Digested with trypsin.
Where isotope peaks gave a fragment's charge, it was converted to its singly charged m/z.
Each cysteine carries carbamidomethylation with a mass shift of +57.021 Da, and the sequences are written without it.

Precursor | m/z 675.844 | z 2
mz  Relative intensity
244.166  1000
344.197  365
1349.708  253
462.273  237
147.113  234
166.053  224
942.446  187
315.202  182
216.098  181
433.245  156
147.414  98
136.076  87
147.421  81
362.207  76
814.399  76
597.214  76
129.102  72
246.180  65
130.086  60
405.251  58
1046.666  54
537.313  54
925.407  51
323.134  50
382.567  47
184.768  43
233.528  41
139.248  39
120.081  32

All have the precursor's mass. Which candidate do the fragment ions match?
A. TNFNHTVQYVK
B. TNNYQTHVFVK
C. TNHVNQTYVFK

The answer is A. Matched fragment ions of the b and y series: 6 for A, 3 for B and 2 for C.

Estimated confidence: confident
Fragment ions: imm F at 120.081; y1-18 at 129.102; y1-17 at 130.086; imm Y at 136.076; y1 at 147.113; b2 at 216.098; y2 at 246.180; y4 at 537.313; b7 at 814.399; b8-17 at 925.407; b8 at 942.446